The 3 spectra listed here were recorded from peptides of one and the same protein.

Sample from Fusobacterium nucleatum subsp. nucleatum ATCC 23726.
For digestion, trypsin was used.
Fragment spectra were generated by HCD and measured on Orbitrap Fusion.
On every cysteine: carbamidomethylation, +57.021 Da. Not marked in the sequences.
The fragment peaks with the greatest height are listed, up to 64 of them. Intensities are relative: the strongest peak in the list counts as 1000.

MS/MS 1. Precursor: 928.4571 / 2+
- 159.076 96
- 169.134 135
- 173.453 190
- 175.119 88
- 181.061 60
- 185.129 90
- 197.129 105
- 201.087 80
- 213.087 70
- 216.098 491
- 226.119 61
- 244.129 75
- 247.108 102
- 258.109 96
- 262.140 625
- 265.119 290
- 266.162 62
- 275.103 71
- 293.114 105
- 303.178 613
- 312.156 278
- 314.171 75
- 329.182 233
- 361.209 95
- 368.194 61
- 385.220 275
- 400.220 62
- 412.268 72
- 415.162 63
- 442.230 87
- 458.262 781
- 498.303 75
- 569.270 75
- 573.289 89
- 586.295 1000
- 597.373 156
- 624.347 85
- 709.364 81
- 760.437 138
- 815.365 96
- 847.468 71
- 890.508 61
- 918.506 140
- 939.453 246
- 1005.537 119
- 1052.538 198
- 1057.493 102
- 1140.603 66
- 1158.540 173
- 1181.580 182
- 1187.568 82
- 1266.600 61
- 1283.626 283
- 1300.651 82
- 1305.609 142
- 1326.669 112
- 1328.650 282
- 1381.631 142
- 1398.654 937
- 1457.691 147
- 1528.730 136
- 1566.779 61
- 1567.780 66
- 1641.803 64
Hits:
* RLDLVYSASYDDPVDK | high
Matched peaks:
- 159.076 96 = ?
- 169.134 135 = ?
- 173.453 190 = ?
- 175.119 88 = ?
- 181.061 60 = ?
- 185.129 90 = ?
- 197.129 105 = ?
- 201.087 80 = ?
- 213.087 70 = ?
- 216.098 491 = ?
- 226.119 61 = ?
- 244.129 75 = y(2)-H2O
- 247.108 102 = ?
- 258.109 96 = ?
- 262.140 625 = y(2)
- 265.119 290 = ?
- 266.162 62 = ?
- 275.103 71 = ?
- 293.114 105 = ?
- 303.178 613 = ?
- 312.156 278 = int DPV
- 314.171 75 = ?
- 329.182 233 = ?
- 361.209 95 = y(3)
- 368.194 61 = b(3)-NH3
- 385.220 275 = b(3)
- 400.220 62 = ?
- 412.268 72 = ?
- 415.162 63 = ?
- 442.230 87 = ?
- 458.262 781 = y(4)
- 498.303 75 = b(4)
- 569.270 75 = ?
- 573.289 89 = y(5)
- 586.295 1000 = ?
- 597.373 156 = b(5)
- 624.347 85 = ?
- 709.364 81 = ?
- 760.437 138 = b(6)
- 815.365 96 = ?
- 847.468 71 = b(7)
- 890.508 61 = a(8)
- 918.506 140 = b(8)
- 939.453 246 = ?
- 1005.537 119 = b(9)
- 1052.538 198 = ?
- 1057.493 102 = ?
- 1140.603 66 = ?
- 1158.540 173 = ?
- 1181.580 182 = ?
- 1187.568 82 = ?
- 1266.600 61 = b(11)-NH3
- 1283.626 283 = b(11)
- 1300.651 82 = ?
- 1305.609 142 = ?
- 1326.669 112 = ?
- 1328.650 282 = ?
- 1381.631 142 = b(12)-NH3
- 1398.654 937 = b(12)
- 1457.691 147 = ?
- 1528.730 136 = ?
- 1566.779 61 = ?
- 1567.780 66 = ?
- 1641.803 64 = ?
Further peaks fit a co-eluting peptide: SQLAEFEITEENYRK, 2+, precursor 928.96. Ions: 216.098 = b(2); 329.182 = b(3); 400.220 = b(4); 709.364 = y(5); 939.453 = y(7); 1052.538 = y(8); 1181.580 = y(9); 1328.650 = y(10); 1457.691 = y(11); 1528.730 = y(12); 1641.803 = y(13)

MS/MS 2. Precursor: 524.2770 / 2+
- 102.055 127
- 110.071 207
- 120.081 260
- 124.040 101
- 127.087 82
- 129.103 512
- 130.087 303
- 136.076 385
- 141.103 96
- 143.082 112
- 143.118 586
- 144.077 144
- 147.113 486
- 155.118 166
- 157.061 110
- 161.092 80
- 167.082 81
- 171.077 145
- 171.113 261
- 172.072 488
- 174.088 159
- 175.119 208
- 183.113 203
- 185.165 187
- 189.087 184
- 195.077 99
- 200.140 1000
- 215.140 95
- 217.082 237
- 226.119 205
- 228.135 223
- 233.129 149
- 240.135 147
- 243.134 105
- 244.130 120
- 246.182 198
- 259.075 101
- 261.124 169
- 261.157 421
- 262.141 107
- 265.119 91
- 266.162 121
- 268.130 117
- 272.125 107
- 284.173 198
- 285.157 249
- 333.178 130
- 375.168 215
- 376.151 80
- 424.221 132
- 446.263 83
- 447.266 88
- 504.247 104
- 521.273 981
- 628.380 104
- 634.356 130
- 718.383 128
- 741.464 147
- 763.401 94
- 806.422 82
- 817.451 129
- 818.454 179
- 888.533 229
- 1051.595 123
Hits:
* NGIEIPYNK | high
Matched peaks:
- 102.055 127 = E immonium
- 110.071 207 = ?
- 120.081 260 = ?
- 124.040 101 = ?
- 127.087 82 = ?
- 129.103 512 = y(1)-H2O
- 130.087 303 = y(1)-NH3
- 136.076 385 = Y immonium
- 141.103 96 = ?
- 143.082 112 = ?
- 143.118 586 = ?
- 144.077 144 = a(2)
- 147.113 486 = y(1)
- 155.118 166 = ?
- 157.061 110 = ?
- 161.092 80 = ?
- 167.082 81 = ?
- 171.077 145 = ?
- 171.113 261 = ?
- 172.072 488 = b(2)
- 174.088 159 = ?
- 175.119 208 = ?
- 183.113 203 = ?
- 185.165 187 = ?
- 189.087 184 = ?
- 195.077 99 = ?
- 200.140 1000 = ?
- 215.140 95 = ?
- 217.082 237 = ?
- 226.119 205 = ?
- 228.135 223 = ?
- 233.129 149 = ?
- 240.135 147 = ?
- 243.134 105 = ?
- 244.130 120 = y(2)-NH3
- 246.182 198 = ?
- 259.075 101 = ?
- 261.124 169 = ?
- 261.157 421 = y(2)
- 262.141 107 = ?
- 265.119 91 = ?
- 266.162 121 = ?
- 268.130 117 = b(3)-NH3
- 272.125 107 = ?
- 284.173 198 = ?
- 285.157 249 = b(3)
- 333.178 130 = ?
- 375.168 215 = int PYN
- 376.151 80 = ?
- 424.221 132 = y(3)
- 446.263 83 = ?
- 447.266 88 = ?
- 504.247 104 = y(4)-NH3
- 521.273 981 = y(4)
- 628.380 104 = ?
- 634.356 130 = y(5)
- 718.383 128 = ?
- 741.464 147 = ?
- 763.401 94 = y(6)
- 806.422 82 = ?
- 817.451 129 = ?
- 818.454 179 = ?
- 888.533 229 = ?
- 1051.595 123 = ?
Further peaks fit a co-eluting peptide: NSTSEYFIRPEVK, 3+, precursor 523.94. Ions: 246.182 = y(2); 628.380 = y(5); 741.464 = y(6); 888.533 = y(7); 1051.595 = y(8)

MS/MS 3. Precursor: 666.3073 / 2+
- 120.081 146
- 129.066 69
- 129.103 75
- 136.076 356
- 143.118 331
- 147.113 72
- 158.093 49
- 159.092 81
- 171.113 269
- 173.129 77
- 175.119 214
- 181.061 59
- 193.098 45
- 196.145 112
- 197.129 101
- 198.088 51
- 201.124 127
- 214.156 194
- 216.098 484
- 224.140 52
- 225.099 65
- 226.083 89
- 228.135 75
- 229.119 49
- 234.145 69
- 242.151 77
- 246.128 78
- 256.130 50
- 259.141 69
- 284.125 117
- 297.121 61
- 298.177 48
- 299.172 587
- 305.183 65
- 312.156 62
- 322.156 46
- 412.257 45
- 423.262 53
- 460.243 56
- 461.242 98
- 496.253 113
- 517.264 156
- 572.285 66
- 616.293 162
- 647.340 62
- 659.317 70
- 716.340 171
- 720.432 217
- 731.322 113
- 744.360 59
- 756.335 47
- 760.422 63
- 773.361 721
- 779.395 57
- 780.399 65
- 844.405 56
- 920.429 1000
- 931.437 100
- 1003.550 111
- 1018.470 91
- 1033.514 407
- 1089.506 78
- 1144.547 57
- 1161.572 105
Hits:
* QNASSLDYMFR | high
Matched peaks:
- 120.081 146 = F immonium
- 129.066 69 = ?
- 129.103 75 = ?
- 136.076 356 = Y immonium
- 143.118 331 = ?
- 147.113 72 = ?
- 158.093 49 = y(1)-NH3
- 159.092 81 = ?
- 171.113 269 = ?
- 173.129 77 = ?
- 175.119 214 = y(1)
- 181.061 59 = ?
- 193.098 45 = ?
- 196.145 112 = ?
- 197.129 101 = ?
- 198.088 51 = ?
- 201.124 127 = ?
- 214.156 194 = ?
- 216.098 484 = ?
- 224.140 52 = ?
- 225.099 65 = b(2)-H2O
- 226.083 89 = b(2)-NH3
- 228.135 75 = ?
- 229.119 49 = ?
- 234.145 69 = ?
- 242.151 77 = ?
- 246.128 78 = ?
- 256.130 50 = ?
- 259.141 69 = ?
- 284.125 117 = ?
- 297.121 61 = b(3)-NH3
- 298.177 48 = ?
- 299.172 587 = ?
- 305.183 65 = ?
- 312.156 62 = ?
- 322.156 46 = ?
- 412.257 45 = ?
- 423.262 53 = ?
- 460.243 56 = ?
- 461.242 98 = ?
- 496.253 113 = ?
- 517.264 156 = ?
- 572.285 66 = ?
- 616.293 162 = y(4)
- 647.340 62 = ?
- 659.317 70 = ?
- 716.340 171 = ?
- 720.432 217 = ?
- 731.322 113 = y(5)
- 744.360 59 = ?
- 756.335 47 = ?
- 760.422 63 = ?
- 773.361 721 = ?
- 779.395 57 = ?
- 780.399 65 = ?
- 844.405 56 = y(6)
- 920.429 1000 = ?
- 931.437 100 = y(7)
- 1003.550 111 = ?
- 1018.470 91 = y(8)
- 1033.514 407 = ?
- 1089.506 78 = y(9)
- 1144.547 57 = ?
- 1161.572 105 = ?
Further peaks fit a co-eluting peptide: AVQIFGGYGYTR, 2+, precursor 666.34. Ions: 171.113 = b(2); 299.172 = b(3); 412.257 = b(4); 496.253 = y(4); 659.317 = y(5); 716.340 = y(6); 773.361 = y(7); 920.429 = y(8); 1033.514 = y(9); 1161.572 = y(10)

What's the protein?
Transporter, small conductance mechanosensitive ion channel MscS family protein (HMPREF0397_0262, D5RAM7).

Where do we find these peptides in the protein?
RLDLVYSASYDDPVDK (184-199), QNASSLDYMFR (230-240), NGIEIPYNK (266-274).

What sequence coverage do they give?
Covered: 36 of 289 residues = 12%.